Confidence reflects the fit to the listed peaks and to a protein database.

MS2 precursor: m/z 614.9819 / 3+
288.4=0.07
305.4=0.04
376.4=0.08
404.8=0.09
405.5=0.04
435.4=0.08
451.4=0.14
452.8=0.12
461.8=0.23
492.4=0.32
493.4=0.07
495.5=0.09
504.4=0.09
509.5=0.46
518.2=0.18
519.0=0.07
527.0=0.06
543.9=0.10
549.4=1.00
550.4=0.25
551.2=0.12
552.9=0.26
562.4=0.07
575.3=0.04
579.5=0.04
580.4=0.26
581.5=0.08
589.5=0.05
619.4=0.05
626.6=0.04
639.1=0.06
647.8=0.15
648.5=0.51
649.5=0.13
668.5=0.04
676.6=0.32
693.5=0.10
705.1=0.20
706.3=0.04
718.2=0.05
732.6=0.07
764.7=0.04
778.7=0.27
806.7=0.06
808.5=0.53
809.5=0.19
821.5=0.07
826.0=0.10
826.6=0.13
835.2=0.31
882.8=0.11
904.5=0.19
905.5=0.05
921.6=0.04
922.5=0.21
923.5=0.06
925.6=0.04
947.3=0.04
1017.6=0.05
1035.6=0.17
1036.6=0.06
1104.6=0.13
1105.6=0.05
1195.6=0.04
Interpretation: [iTRAQ8plex]-AQDSDTLC[Carbamidomethyl]VGGFIR (confidence 99%)
Molecular formula: C71[13C]7H127N22[15N]O26S
Monoisotopic mass: 1841.9249 Da
Mass error: -0.5 ppm
Intensity explained: 70%
Bond coverage: 12 of 13
From protein: Ankyrin repeat domain containing 50 (Ankrd50, F1LWB9)
Precursor neutral mass: 1841.924 Da
Stretches of unproven order: S4-D5
Ion assignments: 288.4 is y2, 435.4 is y3, 492.4 is y4, 549.4 is y5, 648.5 is y6, 808.5 is y7, 404.8 is y7(2+), 921.6 is y8, 376.4 is b1, 504.4 is b2, 619.4 is b3, 821.5 is b5, 922.5 is b6, 1035.6 is b7, 518.2 is b7(2+), 1195.6 is b8, 647.8 is b9(2+), 676.6 is b10(2+), 705.1 is b11(2+), 778.7 is b12(2+), 835.2 is b13(2+), 1017.6 is b7-H2O, 509.5 is b7-H2O(2+), 589.5 is b8-H2O(2+), 639.1 is b9-H2O(2+), 826.0 is b13-H2O(2+), 904.5 is b6-H2O or y8-NH3, 493.4 is y4 13C, 550.4 is y5 13C, 649.5 is y6 13C, 809.5 is y7 13C, 923.5 is b6 13C, 1036.6 is b7 13C

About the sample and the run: Origin (species): Rattus rattus. Recorded for this sample: material: INS-1E insulinoma cells; strain: INS-1E. Digestion was done with trypsin. Measured on LTQ Orbitrap Velos (CID). Expect fragment mass errors of up to 0.5 m/z.